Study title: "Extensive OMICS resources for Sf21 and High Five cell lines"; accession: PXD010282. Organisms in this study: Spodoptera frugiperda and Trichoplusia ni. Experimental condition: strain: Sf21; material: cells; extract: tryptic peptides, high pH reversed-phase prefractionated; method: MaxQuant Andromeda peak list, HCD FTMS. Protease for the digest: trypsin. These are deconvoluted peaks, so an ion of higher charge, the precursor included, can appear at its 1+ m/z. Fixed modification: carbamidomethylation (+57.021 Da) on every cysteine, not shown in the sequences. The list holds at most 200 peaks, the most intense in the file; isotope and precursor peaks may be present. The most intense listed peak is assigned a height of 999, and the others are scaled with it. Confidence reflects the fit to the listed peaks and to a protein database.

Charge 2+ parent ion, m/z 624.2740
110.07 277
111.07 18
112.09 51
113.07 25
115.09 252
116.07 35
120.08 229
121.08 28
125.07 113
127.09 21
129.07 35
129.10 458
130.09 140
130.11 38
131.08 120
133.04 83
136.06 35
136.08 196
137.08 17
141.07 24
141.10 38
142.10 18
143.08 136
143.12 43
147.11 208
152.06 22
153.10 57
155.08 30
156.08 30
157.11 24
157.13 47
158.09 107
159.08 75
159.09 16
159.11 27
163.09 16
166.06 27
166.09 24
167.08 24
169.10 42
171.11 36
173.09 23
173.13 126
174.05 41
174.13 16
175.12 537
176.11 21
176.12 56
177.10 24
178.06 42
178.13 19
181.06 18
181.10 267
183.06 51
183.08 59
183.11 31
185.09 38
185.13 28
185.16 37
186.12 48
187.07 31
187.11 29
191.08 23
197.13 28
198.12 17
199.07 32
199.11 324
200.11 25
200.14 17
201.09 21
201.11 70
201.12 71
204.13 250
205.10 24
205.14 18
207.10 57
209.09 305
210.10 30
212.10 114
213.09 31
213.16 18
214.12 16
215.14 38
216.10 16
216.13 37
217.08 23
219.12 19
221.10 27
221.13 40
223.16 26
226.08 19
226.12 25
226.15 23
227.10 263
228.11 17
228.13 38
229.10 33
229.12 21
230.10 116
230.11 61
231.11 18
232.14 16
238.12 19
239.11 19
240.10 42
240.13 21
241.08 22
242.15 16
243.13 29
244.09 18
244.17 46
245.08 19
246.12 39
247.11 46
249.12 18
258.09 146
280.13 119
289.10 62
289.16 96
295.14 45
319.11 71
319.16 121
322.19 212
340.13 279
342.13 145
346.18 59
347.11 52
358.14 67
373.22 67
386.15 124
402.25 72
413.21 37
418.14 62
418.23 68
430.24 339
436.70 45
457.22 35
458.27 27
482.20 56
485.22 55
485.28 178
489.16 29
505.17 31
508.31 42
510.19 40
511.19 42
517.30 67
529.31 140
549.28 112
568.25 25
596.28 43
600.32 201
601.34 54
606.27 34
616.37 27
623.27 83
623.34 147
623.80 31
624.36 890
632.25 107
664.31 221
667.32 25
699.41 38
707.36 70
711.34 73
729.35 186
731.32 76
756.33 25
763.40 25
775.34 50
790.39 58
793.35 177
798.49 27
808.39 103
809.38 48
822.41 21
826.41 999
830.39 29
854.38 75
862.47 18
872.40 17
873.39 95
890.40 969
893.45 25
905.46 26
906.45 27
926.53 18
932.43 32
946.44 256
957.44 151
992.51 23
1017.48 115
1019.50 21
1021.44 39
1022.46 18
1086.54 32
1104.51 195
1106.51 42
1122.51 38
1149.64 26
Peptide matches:
- EPMPEDM[Oxidation]LNR | 0.99
Theoretical neutral mass: 1246.5322 Da
Bond coverage: 8 of 9
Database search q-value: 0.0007
Neutral mass: 1246.533 Da
Order not shown by the fragments: E1-P2
Labelled peaks: 112.09 [immonium R-17]; 157.11 [y1-18]; 158.09 [y1-17]; 175.12 [y1]; 176.12 [y1 isotope]; 199.11 [a2]; 200.11 [a2 isotope]; 209.09 [b2-18]; 210.10 [b2-18 isotope]; 227.10 [b2]; 228.11 [b2 isotope]; 289.16 [y2]; 340.13 [b3-18]; 342.13 [int PED]; 358.14 [b3]; 402.25 [y3]; 436.70 [y7-18^2]; 485.28 [y4-64]; 489.16 [int PEDM[Oxidation]]; 549.28 [y4]; 664.31 [y5]; 729.35 [y6-64]; 775.34 [y6-18]; 793.35 [y6]; 826.41 [y7-64]; 872.40 [y7-18]; 890.40 [y7]; 957.44 [y8-64]; 1021.44 [y8]